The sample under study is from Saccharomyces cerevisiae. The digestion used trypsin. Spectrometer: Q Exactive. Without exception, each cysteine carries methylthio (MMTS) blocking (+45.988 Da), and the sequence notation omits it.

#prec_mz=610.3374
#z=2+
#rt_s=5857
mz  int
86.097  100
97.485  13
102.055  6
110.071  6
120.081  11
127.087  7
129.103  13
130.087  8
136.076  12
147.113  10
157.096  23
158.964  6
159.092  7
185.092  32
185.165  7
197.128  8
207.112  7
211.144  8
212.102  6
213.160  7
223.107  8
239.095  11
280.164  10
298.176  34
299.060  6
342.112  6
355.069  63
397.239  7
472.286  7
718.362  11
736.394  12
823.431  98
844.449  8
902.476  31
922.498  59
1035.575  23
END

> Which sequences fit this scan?
SPLVSYTPSLR, very strong

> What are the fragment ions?
472.29 y4; 736.39 y6; 823.43 y7; 922.50 y8; 1035.58 y9; 185.09 b2; 298.18 b3; 397.24 b4; 280.16 b3-H2O; 157.10 a2; 185.17 internal-LV-CO; 211.14 internal-PL; 213.16 internal-LV; 86.10 immonium L/I; 136.08 immonium Y